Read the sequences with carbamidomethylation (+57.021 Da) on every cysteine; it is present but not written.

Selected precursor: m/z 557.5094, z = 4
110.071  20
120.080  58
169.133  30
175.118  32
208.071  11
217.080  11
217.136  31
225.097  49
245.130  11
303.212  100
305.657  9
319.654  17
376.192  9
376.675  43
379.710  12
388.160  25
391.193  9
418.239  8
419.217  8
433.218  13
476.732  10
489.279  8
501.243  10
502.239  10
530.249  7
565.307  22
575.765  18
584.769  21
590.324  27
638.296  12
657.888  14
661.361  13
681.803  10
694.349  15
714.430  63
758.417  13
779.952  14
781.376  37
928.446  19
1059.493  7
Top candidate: SHYIHNLSSEMFSEFDKR
Conf.: 99%
Chemical formula: C98H143N27O31S
Theoretical neutral mass: 2226.0164 Da
Mass error: -3.5 ppm
Intensity explained: 67%
Bonds covered: 15 of 17
Protein match: Prolactin (PRL, P01236)
Location: 54-71
Precursor neutral mass: 2226.008 Da
Matched peaks: 110.07 = immonium H, 120.08 = immonium F, 175.12 = y1, 217.08 = int(SE), 225.10 = b2, 303.21 = y2, 319.65 = b5²⁺, 376.68 = b6²⁺, 388.16 = b3, 391.19 = y6²⁺, 418.24 = y3, 433.22 = b7²⁺, 476.73 = b8²⁺, 501.24 = b4, 530.25 = y8²⁺, 565.31 = y4, 575.77 = b10-H2O²⁺, 584.77 = b10²⁺, 638.30 = b5, 681.80 = y11²⁺, 694.35 = y5, 781.38 = y6, 928.45 = y7, 1059.49 = y8

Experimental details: Sample organism: Homo sapiens. Fragment ions were generated by HCD.